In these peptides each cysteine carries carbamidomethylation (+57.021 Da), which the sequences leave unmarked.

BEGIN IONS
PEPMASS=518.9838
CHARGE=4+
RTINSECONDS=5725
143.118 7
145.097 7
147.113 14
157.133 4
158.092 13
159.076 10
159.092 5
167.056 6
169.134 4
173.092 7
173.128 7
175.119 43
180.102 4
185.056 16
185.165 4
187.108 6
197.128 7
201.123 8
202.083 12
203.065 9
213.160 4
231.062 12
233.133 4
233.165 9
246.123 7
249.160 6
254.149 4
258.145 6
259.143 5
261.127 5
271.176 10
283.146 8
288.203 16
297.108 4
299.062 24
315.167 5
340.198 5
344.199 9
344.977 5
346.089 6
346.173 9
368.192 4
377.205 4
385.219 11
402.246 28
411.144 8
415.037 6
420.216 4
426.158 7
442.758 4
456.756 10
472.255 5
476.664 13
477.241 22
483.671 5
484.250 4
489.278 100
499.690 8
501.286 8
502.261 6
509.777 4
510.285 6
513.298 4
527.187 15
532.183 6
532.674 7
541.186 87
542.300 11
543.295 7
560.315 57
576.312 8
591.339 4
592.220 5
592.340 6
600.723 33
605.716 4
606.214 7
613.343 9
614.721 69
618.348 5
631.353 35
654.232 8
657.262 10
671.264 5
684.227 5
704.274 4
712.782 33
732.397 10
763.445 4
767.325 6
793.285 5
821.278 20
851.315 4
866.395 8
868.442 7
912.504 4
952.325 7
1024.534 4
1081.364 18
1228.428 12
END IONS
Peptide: DDDSNHHMEFITAASNLR (prob. 0.99)
Molecular formula: C85H129N27O32S; Explained intensity: 62%; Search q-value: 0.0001; Organism: Caenorhabditis elegans; Precursor neutral mass: 2071.906 Da; Order taken from the database: S4-H6
Marked peaks: 145.097 [internal TA-28] | 158.092 [y1-17] | 159.076 [internal AS] | 173.092 [internal TA] | 175.119 [y1] | 202.083 [internal SN] | 203.065 [a2] | 231.062 [b2] | 271.176 [y2-17] | 288.203 [y2] | 315.167 [internal SNL] | 346.089 [b3] | 385.219 [y3-17] | 402.246 [y3] | 411.144 [b7^2] | 472.255 [y4-17] | 476.664 [b8^2] | 489.278 [y4] | 532.183 [b9-18^2] | 532.674 [b9-17^2] | 541.186 [b9^2] | 542.300 [y5-18] | 543.295 [y5-17] | 560.315 [y5] | 605.716 [b10-18^2] | 606.214 [b10-18^2 iso1] | 613.343 [y6-18] | 614.721 [b10^2] | 631.353 [y6] | 671.264 [b11^2] | 684.227 [b6] | 712.782 [b12-18^2] | 732.397 [y7] | 793.285 [a7] | 821.278 [b7] | 952.325 [b8] | 1081.364 [b9] | 1228.428 [b10]

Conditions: The study covers Caenorhabditis elegans and Homo sapiens. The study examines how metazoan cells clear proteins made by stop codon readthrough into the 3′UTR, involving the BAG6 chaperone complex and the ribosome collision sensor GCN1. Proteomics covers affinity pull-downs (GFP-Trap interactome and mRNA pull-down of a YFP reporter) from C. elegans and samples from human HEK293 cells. Protease for the digest: trypsin. Peptides were fragmented with HCD and the spectra were recorded on Q Exactive HF.